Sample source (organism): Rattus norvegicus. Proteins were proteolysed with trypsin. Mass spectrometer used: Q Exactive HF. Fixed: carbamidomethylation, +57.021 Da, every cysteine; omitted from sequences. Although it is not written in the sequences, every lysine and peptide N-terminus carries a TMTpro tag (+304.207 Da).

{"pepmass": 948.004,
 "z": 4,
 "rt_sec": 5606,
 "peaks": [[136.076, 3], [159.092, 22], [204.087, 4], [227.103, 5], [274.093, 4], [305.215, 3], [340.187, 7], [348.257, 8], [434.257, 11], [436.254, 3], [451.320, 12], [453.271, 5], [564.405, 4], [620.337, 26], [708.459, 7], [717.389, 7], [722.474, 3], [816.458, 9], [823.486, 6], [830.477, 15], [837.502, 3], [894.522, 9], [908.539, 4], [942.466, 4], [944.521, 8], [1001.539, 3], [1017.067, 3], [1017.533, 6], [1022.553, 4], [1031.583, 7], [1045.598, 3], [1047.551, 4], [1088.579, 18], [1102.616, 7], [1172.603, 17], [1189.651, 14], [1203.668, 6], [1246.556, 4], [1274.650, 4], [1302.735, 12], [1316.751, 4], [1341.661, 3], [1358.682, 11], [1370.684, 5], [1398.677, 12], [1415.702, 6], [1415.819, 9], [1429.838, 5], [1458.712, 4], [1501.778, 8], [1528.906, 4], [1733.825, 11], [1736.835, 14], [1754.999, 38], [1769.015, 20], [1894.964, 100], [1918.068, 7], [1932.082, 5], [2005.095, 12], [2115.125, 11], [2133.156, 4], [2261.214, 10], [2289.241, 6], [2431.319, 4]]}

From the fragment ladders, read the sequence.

Charge 4+ and m/z 948.004 put the neutral mass of the precursor at 3787.987 Da.

y series, read from the C-terminus, beginning at water plus a proton (19.018):
y1 451.320: +432.302 = K(+304.21)
y2 564.405: +113.085 = L/I
y4 708.459: +144.054 = perhaps G + S (order unknown)
y5 823.486: +115.027 = D
y6 894.522: +71.036 = A
y7 1031.583: +137.061 = H
y9 1189.651: +158.068 = perhaps A + S, or G + T (order unknown)
y10 1302.735: +113.084 = L/I
y11 1415.819: +113.084 = L/I
y12 1528.906: +113.087 = L/I
y14 1754.999: +226.093 = perhaps E + P (order unknown)
y15 1918.068: +163.069 = Y
y16 2005.095: +87.027 = S
y17 2133.156: +128.061 = Q
y 2261.214: +128.058 = perhaps Q, or A + G (order unknown)
y 2431.319: +170.105 = perhaps A + V, or G + L/I (order unknown)
From the last y ion to the whole peptide (MH+): 1357.68 = an unassigned stretch

b series, read from the N-terminus, starting from a proton (1.007):
b1 434.257: +433.250 = E with the terminal +304.21
b2 620.337: +186.080 = W
b3 717.389: +97.052 = P
b4 830.477: +113.088 = L/I
b5 944.521: +114.044 = N
b6 1001.539: +57.018 = G
b8 1172.603: +171.064 = perhaps G + N (order unknown)
b9 1358.682: +186.079 = W
b10 1415.702: +57.020 = G

The complement of y 2261.214 lies 113.09 from b 1415.702: L/I

Sequence with mass gaps: EWPLNG[171.064]WGL[128.058]QSY[226.093]LLL[158.068]HAD[144.054]LK. Any L could be I.

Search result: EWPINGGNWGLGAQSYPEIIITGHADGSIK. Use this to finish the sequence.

GN accounts for the 171.064 gap (calc. 171.064).
GA accounts for the 128.058 gap (calc. 128.059).
PE accounts for the 226.093 gap (calc. 226.095).
TG accounts for the 158.068 gap (calc. 158.069).
GS accounts for the 144.054 gap (calc. 144.053).
Total: 3787.982 Da calculated, 3787.987 Da from the precursor.

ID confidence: 99%
Annotated peaks:
451.32,y1
564.41,y2
708.46,y4
823.49,y5
894.52,y6
1031.58,y7
1189.65,y9
1302.74,y10
1415.82,y11
1528.91,y12
1755.00,y14
1918.07,y15
2005.10,y16
2133.16,y17
2261.21,y19
2431.32,y21
434.26,b1
620.34,b2
717.39,b3
830.48,b4
944.52,b5
1001.54,b6
1172.60,b8
1358.68,b9
1415.70,b10
1341.66,b9-NH3
1398.68,b10-NH3
227.10,int. PE
340.19,int. PEI
453.27,int. PEII
136.08,imm Y
159.09,imm W
305.22,intact tag